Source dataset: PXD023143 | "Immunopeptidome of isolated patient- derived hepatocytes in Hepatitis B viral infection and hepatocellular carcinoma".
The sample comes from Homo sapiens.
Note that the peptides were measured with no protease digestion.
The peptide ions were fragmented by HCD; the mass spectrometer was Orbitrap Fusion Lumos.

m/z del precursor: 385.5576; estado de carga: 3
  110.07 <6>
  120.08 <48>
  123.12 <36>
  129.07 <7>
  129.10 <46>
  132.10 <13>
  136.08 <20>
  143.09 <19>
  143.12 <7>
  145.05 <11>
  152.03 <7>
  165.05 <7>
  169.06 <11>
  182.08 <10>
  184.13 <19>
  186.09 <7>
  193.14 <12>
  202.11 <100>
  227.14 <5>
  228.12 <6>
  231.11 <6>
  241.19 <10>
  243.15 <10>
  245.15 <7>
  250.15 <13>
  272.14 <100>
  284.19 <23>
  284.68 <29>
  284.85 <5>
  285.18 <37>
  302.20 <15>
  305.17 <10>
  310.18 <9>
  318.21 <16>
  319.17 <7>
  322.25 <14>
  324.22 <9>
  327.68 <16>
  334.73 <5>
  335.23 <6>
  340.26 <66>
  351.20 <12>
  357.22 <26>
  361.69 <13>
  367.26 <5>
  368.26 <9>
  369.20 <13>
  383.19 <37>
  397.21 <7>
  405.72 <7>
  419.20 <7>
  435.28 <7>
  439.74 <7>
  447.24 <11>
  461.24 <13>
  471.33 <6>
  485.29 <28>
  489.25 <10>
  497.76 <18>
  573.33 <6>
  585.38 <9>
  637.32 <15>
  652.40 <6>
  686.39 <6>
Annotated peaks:
182.08 → y1 +Y
310.18 → y2 +K
652.40 → y5 +KTL
485.29 → y8^2 +FGI
186.09 → b2 +GQ
169.06 → b2-17
120.08 → imm F
136.08 → imm Y
Suggested sequence: GQFGIKTLKY (very likely)
Mods: none | Calculated monoisotopic mass: 1153.6495 Da | Share of listed intensity explained: 13% | Bond coverage: 4 of 9 | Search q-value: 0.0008 | Species: Homo sapiens | Measured neutral mass: 1153.651 Da